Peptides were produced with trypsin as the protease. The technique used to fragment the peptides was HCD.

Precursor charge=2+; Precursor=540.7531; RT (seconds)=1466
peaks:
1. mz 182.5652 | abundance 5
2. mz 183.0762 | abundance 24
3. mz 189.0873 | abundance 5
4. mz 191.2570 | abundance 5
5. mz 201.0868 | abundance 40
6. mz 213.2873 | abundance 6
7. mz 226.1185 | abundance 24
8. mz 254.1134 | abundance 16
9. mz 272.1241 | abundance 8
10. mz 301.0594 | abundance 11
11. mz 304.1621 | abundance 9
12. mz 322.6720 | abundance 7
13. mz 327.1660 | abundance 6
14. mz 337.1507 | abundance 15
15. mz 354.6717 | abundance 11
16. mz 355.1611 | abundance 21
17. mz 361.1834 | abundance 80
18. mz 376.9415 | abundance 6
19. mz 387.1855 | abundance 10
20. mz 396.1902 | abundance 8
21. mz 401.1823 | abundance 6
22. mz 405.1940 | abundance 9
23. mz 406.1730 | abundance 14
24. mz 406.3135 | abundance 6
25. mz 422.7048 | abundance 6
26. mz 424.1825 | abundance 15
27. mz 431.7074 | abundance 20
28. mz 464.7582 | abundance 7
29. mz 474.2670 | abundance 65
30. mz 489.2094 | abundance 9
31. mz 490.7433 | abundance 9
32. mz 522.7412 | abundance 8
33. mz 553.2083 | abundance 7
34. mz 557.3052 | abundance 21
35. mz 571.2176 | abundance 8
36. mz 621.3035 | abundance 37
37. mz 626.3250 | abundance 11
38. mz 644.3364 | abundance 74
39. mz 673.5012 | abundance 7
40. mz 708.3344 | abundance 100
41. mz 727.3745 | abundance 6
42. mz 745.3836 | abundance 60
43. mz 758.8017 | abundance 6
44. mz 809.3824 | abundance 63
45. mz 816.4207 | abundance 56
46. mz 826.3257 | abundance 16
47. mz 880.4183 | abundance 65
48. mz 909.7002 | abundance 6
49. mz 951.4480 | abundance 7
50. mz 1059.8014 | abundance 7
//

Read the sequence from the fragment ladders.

Given a precursor m/z of 540.7531 and a charge of 2+, the neutral mass equals 1079.492 Da.

y-ion ladder, read starting at the C-terminus, from H2O plus a proton (19.018):
y2 304.1621: +285.1443 = possibly E + R, or V + W (order not shown)
y3 361.1834: +57.0213 = G
y4 474.2670: +113.0836 = L/I
y5 621.3035: +147.0365 = M(+15.99)
y6 708.3344: +87.0309 = S
y7 809.3824: +101.0480 = T
y8 880.4183: +71.0359 = A
y9 951.4480: +71.0297 = A
From the final y ion to the whole peptide (MH+): 129.05 = E

With a proton (1.007) as the starting point, the b ladder from the N-terminus reads:
b2 201.0868: +200.0795 = possibly A + E, or C + P (order not shown)
b3 272.1241: +71.0373 = A

These steps get as far as EAATSM(+15.99)LG[gap 285.1443], leaving the gaps open. Each L may be isoleucine.

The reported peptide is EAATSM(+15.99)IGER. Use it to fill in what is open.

ER accounts for the 285.1443 gap (calc. 285.144).
Calculated mass 1079.492 Da; observed 1079.492 Da.

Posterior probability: 99%
Matched peaks: y6 (708.3344), y3 (361.1834), y6-64 (644.3364), y8 (880.4183), y4 (474.2670), y7 (809.3824), y7-64 (745.3836), y8-64 (816.4207), b2 (201.0868), y5 (621.3035), b2-18 (183.0762), y5-64 (557.3052), b4-18 (355.1611), y8-18^2+ (431.7074), b3-18 (254.1134), y6^2+ (354.6717), y2 (304.1621), y7^2+ (405.1940), y7-18^2+ (396.1902), b3 (272.1241), y6-64^2+ (322.6720), y9 (951.4480), TS internal (189.0873)